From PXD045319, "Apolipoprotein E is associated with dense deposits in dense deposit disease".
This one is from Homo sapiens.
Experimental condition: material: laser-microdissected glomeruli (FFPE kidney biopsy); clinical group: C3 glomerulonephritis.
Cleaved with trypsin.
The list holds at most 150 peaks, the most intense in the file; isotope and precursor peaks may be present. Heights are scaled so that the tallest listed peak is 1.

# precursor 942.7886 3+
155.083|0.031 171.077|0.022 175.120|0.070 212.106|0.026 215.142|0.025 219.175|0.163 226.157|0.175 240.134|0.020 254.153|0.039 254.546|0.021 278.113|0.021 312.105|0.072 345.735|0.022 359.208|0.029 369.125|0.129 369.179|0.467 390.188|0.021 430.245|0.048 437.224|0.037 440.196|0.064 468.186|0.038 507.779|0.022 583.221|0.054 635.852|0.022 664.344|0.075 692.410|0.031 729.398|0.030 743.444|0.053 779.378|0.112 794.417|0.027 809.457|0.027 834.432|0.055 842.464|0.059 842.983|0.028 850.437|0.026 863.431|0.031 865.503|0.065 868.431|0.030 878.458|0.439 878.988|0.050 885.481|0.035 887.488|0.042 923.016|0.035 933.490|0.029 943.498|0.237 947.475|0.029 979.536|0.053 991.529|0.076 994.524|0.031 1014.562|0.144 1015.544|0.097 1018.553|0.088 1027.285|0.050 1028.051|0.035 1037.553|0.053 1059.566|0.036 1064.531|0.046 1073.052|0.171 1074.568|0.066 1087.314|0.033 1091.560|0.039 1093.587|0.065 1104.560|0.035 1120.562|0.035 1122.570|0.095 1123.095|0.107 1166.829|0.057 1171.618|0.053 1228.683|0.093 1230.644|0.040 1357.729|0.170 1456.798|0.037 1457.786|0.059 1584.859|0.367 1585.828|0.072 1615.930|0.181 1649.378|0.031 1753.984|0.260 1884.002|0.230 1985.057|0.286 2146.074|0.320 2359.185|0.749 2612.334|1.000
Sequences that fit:
  C[Pyro-carbamidomethyl]APGVDVC[Carbamidomethyl]TEAVGAVETIHGQFSLAVR (prob. 0.70)
Precursor neutral mass: 2825.344 Da
Explained peaks:
ion	m/z
int(PG)	155.083
y1	175.120
int(TI)	215.142
int(PGV)	254.153
b3	312.105
b4	369.125
int(PGVD)	369.179
y8-H2O(2+)	430.245
a5	440.196
b5	468.186
y9(2+)	507.779
b6	583.221
y6	692.410
y16(2+)	842.464
y18-H2O(2+)	933.490
y9	1014.562
y20-NH3(2+)	1064.531
y20(2+)	1073.052
y21(2+)	1122.570
y11	1228.683
y12	1357.729
y13	1456.798
y15	1584.859
y18	1884.002
y19	1985.057
y22	2359.185
y25	2612.334